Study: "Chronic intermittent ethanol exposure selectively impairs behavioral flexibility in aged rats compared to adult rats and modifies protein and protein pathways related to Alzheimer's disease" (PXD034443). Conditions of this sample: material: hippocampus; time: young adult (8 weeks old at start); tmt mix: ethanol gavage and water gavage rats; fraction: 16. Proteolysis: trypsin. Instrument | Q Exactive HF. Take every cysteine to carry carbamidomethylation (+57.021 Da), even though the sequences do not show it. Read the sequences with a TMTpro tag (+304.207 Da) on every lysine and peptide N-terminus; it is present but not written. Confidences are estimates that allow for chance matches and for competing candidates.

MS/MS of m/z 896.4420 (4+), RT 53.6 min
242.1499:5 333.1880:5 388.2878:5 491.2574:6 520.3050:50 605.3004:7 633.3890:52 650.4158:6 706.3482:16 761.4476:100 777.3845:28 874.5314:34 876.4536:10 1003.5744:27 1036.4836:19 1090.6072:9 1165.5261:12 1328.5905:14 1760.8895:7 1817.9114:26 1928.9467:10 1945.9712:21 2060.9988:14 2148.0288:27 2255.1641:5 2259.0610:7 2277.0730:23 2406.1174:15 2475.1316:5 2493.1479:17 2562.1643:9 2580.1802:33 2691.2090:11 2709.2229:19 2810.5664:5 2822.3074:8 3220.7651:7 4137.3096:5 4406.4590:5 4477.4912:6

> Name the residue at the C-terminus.
It is arginine (R).

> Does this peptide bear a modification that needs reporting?
No, none.

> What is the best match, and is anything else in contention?
SGALQIESSEESDQGKYECVATNSAGTR
Certainty: 99%
Not ruled out: none

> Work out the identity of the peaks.
333.1880  y3
491.2574  y5
605.3004  y6
706.3482  y7
777.3845  y8
876.4536  y9
1036.4836  y10
1165.5261  y11
1328.5905  y12
1760.8895  y13
1817.9114  y14
1945.9712  y15
2060.9988  y16
2148.0288  y17
2277.0730  y18
2406.1174  y19
2493.1479  y20
2580.1802  y21
2709.2229  y22
2822.3074  y23
520.3050  b3
633.3890  b4
761.4476  b5
874.5314  b6
1003.5744  b7
1090.6072  b8
2255.1641  b16
1928.9467  y15-17
2259.0610  y18-18
2475.1316  y20-18
2562.1643  y21-18
2691.2090  y22-18
242.1499  int LQ

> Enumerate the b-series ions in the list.
b3, b4, b5, b6, b7, b8 and b16.

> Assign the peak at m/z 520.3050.
The ion b3 gives the peak at m/z 520.3050; it corresponds to the first 3 residues (SGA), charge 1+.